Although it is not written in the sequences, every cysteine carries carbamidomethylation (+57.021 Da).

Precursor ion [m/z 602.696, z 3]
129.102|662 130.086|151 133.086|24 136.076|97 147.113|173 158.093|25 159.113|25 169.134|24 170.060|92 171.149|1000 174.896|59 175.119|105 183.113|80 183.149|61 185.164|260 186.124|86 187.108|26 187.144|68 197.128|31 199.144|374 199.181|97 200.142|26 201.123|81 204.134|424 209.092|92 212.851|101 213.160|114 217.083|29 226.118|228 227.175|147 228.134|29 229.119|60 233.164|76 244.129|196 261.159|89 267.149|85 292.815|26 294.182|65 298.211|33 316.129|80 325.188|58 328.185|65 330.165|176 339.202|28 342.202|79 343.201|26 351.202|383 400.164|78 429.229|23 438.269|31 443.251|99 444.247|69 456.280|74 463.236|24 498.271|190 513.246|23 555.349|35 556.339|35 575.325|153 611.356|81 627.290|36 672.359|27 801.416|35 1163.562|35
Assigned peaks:
147.113 → y1 +K
204.134 → y2 +G
351.202 → y3 +F
498.271 → y4 +F
611.356 → y5 +L
199.144 → b2 +VV
298.211 → b3 +V
129.102 → y1-18
130.086 → y1-17
186.124 → y2-18
187.108 → y2-17
171.149 → a2
328.185 → internal-VLD
330.165 → internal-TDL
342.202 → internal-DLL
443.251 → internal-TDLL
444.247 → internal-DKVT
456.280 → internal-VLDK
Proposed peptides:
  VVVLDKVTDLLLFFGK | high
Mods: none | Chemical formula: C88H144N18O22

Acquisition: Origin (species): Homo sapiens. The sample: material: urinary exosomes. Digestion was done with trypsin. Peptides were fragmented with HCD.